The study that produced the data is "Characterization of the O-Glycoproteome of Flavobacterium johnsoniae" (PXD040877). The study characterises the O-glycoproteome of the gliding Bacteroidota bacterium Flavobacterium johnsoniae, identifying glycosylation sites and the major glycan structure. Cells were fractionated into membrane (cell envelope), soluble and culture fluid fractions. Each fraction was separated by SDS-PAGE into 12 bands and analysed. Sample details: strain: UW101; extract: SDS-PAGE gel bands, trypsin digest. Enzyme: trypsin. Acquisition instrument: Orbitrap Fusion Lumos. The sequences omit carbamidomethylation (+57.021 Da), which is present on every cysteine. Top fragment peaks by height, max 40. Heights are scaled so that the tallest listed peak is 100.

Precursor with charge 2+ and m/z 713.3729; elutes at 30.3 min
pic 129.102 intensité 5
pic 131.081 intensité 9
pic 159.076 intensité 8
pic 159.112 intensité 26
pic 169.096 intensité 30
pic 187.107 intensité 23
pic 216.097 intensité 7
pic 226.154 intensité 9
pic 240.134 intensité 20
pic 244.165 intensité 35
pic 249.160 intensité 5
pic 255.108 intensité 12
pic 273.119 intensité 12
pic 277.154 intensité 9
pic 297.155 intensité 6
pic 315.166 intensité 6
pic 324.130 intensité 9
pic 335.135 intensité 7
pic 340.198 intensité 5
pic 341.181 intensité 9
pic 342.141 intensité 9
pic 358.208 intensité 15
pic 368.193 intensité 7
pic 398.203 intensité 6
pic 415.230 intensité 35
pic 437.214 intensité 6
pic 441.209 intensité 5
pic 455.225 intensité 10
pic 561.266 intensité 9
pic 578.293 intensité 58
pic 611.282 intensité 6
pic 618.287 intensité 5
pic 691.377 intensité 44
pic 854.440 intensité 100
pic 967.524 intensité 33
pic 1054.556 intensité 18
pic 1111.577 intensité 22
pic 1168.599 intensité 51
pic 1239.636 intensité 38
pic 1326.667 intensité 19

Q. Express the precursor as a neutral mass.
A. Mass (neutral) 1424.731 Da, computed as (m/z − 1.00728) × 2.

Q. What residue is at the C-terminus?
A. The residue is lysine (K).

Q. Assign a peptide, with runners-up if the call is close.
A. VSAGGSIYIYGNPK (0.99)

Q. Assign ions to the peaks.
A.
129.102  y1-H2O+
131.081  SA-CO internal
159.076  SA internal
159.112  a2+
169.096  b2-H2O+
187.107  b2+
216.097  SAG internal
226.154  y2-H2O+
240.134  b3-H2O+
244.165  y2+
249.160  IY-CO internal
273.119  SAGG internal
277.154  IY internal
297.155  b4-H2O+
315.166  b4+
335.135  YGN internal
340.198  y3-H2O+
341.181  y3-NH3+
358.208  y3+
398.203  y4-NH3+
415.230  y4+
441.209  b6-H2O+
561.266  y5-NH3+
578.293  y5+
691.377  y6+
854.440  y7+
967.524  y8+
1054.556  y9+
1111.577  y10+
1168.599  y11+
1239.636  y12+
1326.667  y13+

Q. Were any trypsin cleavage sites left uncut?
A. None were missed.

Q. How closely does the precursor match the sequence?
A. The m/z should be 713.3723 in theory, so the error is +0.9 ppm.

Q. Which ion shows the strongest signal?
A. m/z 854.440 is assigned as y7+, that is, the last 7 residues (YIYGNPK), charge 1+.

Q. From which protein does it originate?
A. Putative auto-transporter adhesin head GIN domain-containing protein (Fjoh_1016, A5FL70), residues 193 to 206.